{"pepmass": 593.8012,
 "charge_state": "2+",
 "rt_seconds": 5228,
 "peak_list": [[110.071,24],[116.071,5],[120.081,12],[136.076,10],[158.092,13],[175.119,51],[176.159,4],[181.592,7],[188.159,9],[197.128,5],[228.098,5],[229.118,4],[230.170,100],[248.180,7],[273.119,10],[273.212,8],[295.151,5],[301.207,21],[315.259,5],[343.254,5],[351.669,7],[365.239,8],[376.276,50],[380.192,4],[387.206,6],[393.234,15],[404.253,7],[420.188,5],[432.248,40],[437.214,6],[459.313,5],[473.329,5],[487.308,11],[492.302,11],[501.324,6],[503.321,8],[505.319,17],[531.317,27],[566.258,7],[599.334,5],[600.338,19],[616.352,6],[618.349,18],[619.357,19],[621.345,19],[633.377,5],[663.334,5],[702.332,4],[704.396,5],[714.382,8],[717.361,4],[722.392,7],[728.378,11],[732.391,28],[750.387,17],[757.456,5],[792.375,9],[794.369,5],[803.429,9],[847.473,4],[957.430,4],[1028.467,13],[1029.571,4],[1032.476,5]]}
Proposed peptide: (tmt)-YVEEFDR - almost certain, 98%
Elemental formula: C51[13C]4H80N11[15N]O17
Calculated monoisotopic mass: 1185.5869 Da
Mass error: +0.8 ppm
Observed mass: 1185.588 Da
Order not fixed by the main ion series: F5-D6
Peak annotations:
  230.170 tag ion
  175.119 y1
  621.345 b3
  750.387 b4
  393.234 b1
  158.092 y1-NH3
  120.081 immonium F
  492.302 b2
  136.076 immonium Y
  273.119 y2-NH3
  365.239 a1
  722.392 a4
  566.258 y4
  437.214 y3
  420.188 y3-NH3
  794.369 y6
Another precursor seems to contribute: (tmt)-AMVSNAQLDNEK(tmt)/3 at m/z 593.32, with y1 376.276, b2 432.248, y2 505.319, b3 531.317, b4 618.349, b5 732.391, b6 803.429, y5 847.473

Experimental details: Taxon: Sus scrofa domesticus. The sample: material: lung tissue; tmt mix: control and hydrogen sulfide inhalation lung samples; fraction: fraction 4. Digestion: trypsin. Tandem mass spectra were obtained on Orbitrap Fusion Lumos by means of HCD fragmentation.